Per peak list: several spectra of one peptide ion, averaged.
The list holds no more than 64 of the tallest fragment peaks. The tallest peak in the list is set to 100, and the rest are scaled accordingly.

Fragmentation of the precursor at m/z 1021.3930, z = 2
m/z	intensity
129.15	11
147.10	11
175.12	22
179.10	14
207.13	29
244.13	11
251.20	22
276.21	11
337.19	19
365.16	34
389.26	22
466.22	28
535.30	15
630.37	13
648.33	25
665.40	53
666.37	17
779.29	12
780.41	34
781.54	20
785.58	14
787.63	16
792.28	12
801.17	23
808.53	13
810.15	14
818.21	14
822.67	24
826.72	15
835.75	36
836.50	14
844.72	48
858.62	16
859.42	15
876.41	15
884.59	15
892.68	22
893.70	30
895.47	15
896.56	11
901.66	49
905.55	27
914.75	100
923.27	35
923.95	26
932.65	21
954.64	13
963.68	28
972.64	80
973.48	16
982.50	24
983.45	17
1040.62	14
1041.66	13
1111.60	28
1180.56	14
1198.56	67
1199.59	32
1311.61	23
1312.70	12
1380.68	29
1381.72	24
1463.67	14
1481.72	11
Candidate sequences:
1) S[Phospho]ASHTS[Phospho]LSESDDFELTR (50%)
2) SAS[Phospho]HTS[Phospho]LSESDDFELTR (20%)
3) S[Phospho]ASHT[Phospho]SLSESDDFELTR (10%)
4) S[Phospho]ASHTSLS[Phospho]ESDDFELTR (10%)
Assigned peaks (best match):
ion	m/z
y1	175.12
y2	276.21
b4-H3PO4	365.16
y3	389.26
b5-H3PO4	466.22
y5-NH3	648.33
y5	665.40
y5 iso1	666.37
y6	780.41
y6 iso1	781.54
y14-H3PO4^2	810.15
y7	895.47
prec-H3PO4^2	972.64
y8	982.50
y8 iso1	983.45
y9	1111.60
y10-H2O	1180.56
y10	1198.56
y10 iso1	1199.59
y11	1311.61
y11 iso1	1312.70
y12-H3PO4	1380.68
y12-H3PO4 iso1	1381.72
y13-H3PO4	1481.72

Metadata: Sample: Zea mays. Peptide fragmentation: HCD. Low-resolution MS/MS; allow 0.5 m/z on fragment masses.